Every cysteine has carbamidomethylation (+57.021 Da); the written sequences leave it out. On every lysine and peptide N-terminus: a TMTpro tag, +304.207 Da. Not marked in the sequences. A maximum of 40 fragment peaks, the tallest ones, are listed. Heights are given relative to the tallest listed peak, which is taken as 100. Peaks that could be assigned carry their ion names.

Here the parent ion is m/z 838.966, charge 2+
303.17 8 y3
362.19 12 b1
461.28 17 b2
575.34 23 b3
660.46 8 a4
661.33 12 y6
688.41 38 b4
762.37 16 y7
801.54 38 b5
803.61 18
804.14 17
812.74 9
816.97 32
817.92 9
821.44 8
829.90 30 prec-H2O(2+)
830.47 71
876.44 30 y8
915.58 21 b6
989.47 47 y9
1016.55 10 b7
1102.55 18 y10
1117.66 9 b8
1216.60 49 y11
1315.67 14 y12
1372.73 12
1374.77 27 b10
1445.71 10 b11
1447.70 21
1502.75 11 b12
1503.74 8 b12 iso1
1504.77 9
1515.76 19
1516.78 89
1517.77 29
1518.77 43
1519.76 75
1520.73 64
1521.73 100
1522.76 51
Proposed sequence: GVNILNTTQEAGR - 0.99
Modifications: only the fixed ones
Chemical formula: C64[13C]7H122N20[15N]2O24
Calculated mass: 1675.9178 Da
Intensity explained: 40%
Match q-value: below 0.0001
From protein: TldD family protein, Actinobacterial subgroup (KY5_1721, A0A291Q4W2)
Location: 495-507

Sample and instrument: Sample organism: Streptomyces formicae. Sample conditions: material: whole-cell biomass; medium: SFM agar; time: 5 days growth. Enzymatic digestion was performed using trypsin. The peptide ions were fragmented by CID; the mass spectrometer was Orbitrap Eclipse. Fragments were measured at unit resolution, so match them within 0.5 m/z.